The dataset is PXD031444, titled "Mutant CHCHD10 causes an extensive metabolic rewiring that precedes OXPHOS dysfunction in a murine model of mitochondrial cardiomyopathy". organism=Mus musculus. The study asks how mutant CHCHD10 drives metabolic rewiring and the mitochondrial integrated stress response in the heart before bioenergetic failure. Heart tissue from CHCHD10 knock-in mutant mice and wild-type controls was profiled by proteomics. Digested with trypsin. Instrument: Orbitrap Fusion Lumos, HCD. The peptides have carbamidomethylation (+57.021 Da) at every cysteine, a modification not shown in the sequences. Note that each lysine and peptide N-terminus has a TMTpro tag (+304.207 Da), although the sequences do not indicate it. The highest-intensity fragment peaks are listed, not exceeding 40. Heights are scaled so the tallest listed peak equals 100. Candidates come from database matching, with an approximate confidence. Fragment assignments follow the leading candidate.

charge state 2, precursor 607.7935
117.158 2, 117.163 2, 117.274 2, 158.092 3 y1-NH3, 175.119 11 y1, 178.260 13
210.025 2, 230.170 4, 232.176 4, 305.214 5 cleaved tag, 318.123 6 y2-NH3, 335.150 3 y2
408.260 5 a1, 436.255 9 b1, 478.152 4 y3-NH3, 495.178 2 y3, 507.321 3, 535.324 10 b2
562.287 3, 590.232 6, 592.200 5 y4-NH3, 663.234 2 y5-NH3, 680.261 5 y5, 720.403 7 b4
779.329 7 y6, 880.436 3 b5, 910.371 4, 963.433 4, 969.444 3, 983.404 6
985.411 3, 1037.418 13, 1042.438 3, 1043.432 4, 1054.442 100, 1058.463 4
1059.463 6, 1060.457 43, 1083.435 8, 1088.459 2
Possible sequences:
1) MVANCCR: 0.99
Mods: only the fixed ones; Formula: C41[13C]7H84N14[15N]2O14S3; Calculated monoisotopic mass: 1213.5691 Da; From protein: Ryanodine receptor 2 (Ryr2, E9Q401); Protein positions: 2191-2197; Protein's organism: Mus musculus; Residues whose order the peaks leave open: A3-N4